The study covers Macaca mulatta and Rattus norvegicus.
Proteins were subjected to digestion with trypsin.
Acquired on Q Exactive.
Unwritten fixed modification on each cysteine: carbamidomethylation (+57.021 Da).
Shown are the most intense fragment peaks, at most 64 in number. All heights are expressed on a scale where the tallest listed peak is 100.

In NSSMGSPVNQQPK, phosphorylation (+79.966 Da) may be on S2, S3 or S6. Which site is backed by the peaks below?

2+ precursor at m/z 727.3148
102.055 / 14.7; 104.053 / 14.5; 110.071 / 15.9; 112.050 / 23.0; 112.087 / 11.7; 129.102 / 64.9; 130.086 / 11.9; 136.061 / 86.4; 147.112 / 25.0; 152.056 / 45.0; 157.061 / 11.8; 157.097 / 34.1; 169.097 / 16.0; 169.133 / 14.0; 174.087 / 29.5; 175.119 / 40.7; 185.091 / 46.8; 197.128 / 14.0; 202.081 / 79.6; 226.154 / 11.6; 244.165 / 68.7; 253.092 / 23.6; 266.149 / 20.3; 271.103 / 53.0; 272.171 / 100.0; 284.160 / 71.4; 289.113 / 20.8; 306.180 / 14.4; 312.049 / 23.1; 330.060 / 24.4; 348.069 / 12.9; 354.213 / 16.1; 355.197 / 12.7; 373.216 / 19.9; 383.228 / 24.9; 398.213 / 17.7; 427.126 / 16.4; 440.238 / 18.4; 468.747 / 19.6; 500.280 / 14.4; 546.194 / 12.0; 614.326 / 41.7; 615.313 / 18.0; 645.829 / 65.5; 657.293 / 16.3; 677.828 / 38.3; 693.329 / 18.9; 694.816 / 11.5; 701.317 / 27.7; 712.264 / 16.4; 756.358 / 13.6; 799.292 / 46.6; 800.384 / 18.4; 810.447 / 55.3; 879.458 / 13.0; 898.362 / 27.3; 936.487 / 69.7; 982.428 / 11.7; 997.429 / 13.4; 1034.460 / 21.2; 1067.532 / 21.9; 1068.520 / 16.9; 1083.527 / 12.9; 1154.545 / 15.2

Result: site S6, NSSMGS[Phospho]PVNQQPK. b3 at 289.113 and y9 at 1034.460 can be matched with the modification on S6, but not with it on S3. Looking at b2 at 202.081, b3 at 289.113 and y9 at 1034.460, the match is with S6, not with S2.

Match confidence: 0.90
Fragment annotation:
147.112: y1
244.165: y2
500.280: y4
614.326: y5
810.447: y7
1034.460: y9
202.081: b2
289.113: b3
129.102: y1-H2O
130.086: y1-NH3
226.154: y2-H2O
354.213: y3-H2O
355.197: y3-NH3
879.458: y8-H3PO4
440.238: y8-H3PO4++
936.487: y9-H3PO4
468.747: y9-H3PO4++
1067.532: y10-H3PO4
271.103: b3-H2O
546.194: b6-H3PO4
174.087: a2
104.053: immonium M